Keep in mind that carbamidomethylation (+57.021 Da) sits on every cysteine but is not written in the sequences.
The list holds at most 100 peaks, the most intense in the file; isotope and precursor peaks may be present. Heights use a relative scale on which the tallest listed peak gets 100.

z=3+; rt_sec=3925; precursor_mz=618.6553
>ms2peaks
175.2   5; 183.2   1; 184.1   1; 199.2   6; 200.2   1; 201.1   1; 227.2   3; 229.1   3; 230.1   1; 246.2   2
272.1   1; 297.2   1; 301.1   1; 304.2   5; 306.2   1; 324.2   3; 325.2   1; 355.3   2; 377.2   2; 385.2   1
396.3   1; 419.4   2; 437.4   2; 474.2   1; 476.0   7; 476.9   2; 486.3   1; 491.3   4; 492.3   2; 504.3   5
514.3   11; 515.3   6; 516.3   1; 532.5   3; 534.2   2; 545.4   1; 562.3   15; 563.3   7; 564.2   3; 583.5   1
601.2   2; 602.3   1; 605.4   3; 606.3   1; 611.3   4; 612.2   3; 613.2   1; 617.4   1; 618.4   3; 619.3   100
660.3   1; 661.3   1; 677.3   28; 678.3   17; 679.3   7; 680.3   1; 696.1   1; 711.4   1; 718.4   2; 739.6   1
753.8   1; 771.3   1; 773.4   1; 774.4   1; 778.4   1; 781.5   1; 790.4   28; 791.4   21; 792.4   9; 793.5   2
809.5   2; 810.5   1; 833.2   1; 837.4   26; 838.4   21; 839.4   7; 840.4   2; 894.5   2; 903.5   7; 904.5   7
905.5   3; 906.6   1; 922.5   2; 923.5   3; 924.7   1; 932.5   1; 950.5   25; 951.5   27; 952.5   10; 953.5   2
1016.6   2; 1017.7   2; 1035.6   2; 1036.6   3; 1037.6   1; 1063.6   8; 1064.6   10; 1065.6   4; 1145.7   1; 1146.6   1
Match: DRLEPPELILDAN[Deamidated]MAR
Match confidence: 45%
Other possibilities: DRLEPPELILDANMAR picked at isotope +1 [20%]
Measured neutral mass: 1852.944 Da
Explained peaks (first sequence):
175.2  y1
229.1  y2-NH3
246.2  y2
272.1  b2
306.2  b5^2
377.2  y3
385.2  b3
419.4  b7^2
474.2  y4-H2O
476.0  b8^2
514.3  b4
532.5  b9^2
563.3  y5
564.2  y5 M+1
611.3  b5
660.3  y6-H2O
678.3  y6
679.3  y6 M+1
773.4  y7-H2O
791.4  y7
792.4  y7 M+1
837.4  b7
904.5  y8
905.5  y8 M+1
932.5  b8-H2O
950.5  b8
1017.7  y9
1063.6  b9
1146.6  y10

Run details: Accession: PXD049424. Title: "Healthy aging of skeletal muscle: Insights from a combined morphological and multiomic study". Source species: Homo sapiens. The sample: material: skeletal muscle biopsy; clinical group: healthy (no neuromuscular disorder); extract: whole tissue protein lysate, tryptic digest. The enzyme used for digestion was trypsin. How were the spectra acquired? On Orbitrap Fusion Lumos, using HCD. Expect fragment mass errors of up to 0.5 m/z.